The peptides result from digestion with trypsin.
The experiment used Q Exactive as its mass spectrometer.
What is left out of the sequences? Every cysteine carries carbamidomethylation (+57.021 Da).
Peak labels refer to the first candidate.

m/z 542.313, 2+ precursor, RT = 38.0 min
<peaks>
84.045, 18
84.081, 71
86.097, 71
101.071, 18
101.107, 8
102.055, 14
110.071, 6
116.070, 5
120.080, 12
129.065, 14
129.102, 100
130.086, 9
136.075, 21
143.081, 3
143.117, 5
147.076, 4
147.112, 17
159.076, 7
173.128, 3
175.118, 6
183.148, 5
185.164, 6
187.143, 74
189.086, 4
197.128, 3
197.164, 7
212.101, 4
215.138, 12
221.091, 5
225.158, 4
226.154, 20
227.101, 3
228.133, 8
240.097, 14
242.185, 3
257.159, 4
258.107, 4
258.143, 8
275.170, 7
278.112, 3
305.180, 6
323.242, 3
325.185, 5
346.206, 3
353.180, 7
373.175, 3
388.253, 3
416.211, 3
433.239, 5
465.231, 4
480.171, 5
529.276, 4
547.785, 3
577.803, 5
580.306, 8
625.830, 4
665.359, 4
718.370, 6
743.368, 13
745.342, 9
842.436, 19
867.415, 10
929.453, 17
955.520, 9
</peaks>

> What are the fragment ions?
129.102 -> y1-H2O, 84.081 -> Imm-K-NH3, 86.097 -> Imm-L/I, 136.075 -> Imm-Y, 842.436 -> y7, 101.071 -> Imm-Q, 84.045 -> Imm-Q-NH3, 147.112 -> y1, 743.368 -> y6, 120.080 -> Imm-F, 130.086 -> y1-NH3, 955.520 -> y8, 580.306 -> y5, 101.107 -> a1, 305.180 -> y3, 433.239 -> y4, 225.158 -> b2-NH3, 416.211 -> y4-NH3, 242.185 -> b2, 323.242 -> b3-H2O

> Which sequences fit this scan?
- KLVYFQGTK, high